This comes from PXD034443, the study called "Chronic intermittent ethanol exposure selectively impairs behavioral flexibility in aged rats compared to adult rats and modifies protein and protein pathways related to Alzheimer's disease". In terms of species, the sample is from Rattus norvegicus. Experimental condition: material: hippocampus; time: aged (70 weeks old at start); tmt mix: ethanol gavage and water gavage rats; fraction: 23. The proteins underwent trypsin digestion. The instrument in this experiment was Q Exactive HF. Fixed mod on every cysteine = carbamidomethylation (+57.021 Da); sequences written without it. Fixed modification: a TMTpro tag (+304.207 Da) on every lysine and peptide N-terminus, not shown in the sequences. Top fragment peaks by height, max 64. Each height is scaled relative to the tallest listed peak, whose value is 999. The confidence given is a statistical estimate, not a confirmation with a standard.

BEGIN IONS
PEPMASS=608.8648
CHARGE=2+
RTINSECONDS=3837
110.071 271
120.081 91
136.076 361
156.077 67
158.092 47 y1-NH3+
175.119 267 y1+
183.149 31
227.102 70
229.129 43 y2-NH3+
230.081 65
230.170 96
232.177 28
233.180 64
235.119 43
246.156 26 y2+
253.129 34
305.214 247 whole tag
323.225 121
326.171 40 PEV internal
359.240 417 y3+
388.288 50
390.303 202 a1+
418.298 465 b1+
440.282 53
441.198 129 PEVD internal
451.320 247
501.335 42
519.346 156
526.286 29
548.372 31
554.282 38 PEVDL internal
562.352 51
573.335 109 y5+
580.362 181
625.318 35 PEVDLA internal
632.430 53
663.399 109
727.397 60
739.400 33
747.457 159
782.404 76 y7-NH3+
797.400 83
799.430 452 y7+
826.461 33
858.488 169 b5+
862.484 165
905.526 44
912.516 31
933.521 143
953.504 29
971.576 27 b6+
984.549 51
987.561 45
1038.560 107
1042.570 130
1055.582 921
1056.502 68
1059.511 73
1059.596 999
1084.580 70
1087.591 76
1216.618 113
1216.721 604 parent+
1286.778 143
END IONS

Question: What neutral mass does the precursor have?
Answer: The expression (m/z − 1.00728) × 2 evaluates to 1215.715 Da.

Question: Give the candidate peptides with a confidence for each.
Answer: IPEVDLAR, high

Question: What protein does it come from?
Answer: Prosaposin (Psap, P10960), residues 158 to 165.

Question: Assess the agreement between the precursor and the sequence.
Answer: The mass error is +0.2 ppm, as the calculated m/z is 608.8647.

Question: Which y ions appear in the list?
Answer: y1, y2, y3, y5 and y7.

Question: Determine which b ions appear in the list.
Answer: b1, b5 and b6.